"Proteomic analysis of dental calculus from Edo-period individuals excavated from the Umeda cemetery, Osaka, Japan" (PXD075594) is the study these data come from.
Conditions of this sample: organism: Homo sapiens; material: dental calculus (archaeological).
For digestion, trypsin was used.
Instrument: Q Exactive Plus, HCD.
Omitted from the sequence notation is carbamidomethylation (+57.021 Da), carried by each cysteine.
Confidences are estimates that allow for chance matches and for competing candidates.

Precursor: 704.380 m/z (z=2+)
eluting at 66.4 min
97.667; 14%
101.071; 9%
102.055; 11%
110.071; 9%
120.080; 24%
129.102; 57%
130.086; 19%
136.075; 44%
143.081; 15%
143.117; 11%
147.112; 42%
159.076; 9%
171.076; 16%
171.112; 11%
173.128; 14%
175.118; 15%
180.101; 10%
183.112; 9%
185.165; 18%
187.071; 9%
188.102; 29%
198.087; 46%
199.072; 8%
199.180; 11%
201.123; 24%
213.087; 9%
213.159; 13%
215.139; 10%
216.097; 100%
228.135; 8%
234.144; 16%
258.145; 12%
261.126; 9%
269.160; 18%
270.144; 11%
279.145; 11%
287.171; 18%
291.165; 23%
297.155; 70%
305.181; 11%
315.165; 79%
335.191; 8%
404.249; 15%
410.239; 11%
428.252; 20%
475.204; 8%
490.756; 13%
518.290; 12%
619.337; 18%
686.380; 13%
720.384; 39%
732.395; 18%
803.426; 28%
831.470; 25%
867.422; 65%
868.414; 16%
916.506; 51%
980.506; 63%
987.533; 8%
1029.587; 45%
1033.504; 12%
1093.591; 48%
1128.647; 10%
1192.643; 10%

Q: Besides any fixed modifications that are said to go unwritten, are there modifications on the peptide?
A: Yes, the peptide is modified: oxidation on M6.

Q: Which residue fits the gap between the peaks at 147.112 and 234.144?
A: The difference is 87.032, which corresponds to serine (S), residue mass 87.032.

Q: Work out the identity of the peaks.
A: 147.112 y(1) | 234.144 y(2) | 291.165 y(3) | 404.249 y(4) | 518.290 y(5) | 619.337 y(6) | 720.384 y(7) | 867.422 y(8) | 980.506 y(9) | 490.756 y(9)^2 | 1093.591 y(10) | 216.097 b(2) | 315.165 b(3) | 428.252 b(4) | 129.102 y(1)-18 | 130.086 y(1)-17 | 803.426 y(8)-64 | 916.506 y(9)-64 | 1029.587 y(10)-64 | 198.087 b(2)-18 | 199.072 b(2)-17 | 297.155 b(3)-18 | 410.239 b(4)-18 | 188.102 a(2) | 287.171 a(3) | 143.117 int(LG-28) | 171.112 int(LG) | 173.128 int(TV-28) | 183.112 int(TV-18) | 185.165 int(VI-28) | 201.123 int(TV) | 213.159 int(VI) | 228.135 int(NL) | 258.145 int(LGS) | 261.126 int(IM[Oxidation])

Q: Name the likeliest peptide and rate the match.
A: NTVIIM[Oxidation]TTNLGSK 99%

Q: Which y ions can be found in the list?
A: y1, y2, y3, y4, y5, y6, y7, y8, y9 and y10.

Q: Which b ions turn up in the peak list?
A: b2, b3 and b4.

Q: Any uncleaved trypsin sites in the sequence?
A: There are none.

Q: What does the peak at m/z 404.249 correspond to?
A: The ion y(4) gives the peak at m/z 404.249; it corresponds to the last 4 residues (LGSK), charge 1+.